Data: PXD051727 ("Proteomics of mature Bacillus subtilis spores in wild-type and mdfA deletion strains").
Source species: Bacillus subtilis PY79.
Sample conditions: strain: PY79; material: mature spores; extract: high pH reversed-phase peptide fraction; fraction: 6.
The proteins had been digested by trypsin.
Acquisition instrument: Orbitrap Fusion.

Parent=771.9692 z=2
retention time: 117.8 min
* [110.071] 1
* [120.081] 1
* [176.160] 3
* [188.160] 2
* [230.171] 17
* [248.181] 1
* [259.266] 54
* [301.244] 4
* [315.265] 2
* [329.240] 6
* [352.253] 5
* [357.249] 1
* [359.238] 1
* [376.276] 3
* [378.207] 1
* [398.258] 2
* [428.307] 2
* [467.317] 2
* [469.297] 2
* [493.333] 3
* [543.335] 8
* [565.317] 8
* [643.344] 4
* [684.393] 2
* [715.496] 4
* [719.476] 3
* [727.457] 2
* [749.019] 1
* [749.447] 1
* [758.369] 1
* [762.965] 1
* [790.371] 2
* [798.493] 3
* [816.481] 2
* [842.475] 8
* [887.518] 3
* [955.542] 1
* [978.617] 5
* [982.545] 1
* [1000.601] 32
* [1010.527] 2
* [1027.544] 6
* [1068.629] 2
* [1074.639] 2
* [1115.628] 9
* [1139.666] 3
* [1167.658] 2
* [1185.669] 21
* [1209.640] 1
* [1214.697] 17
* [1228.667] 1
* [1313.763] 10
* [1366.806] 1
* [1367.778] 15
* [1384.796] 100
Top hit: unknown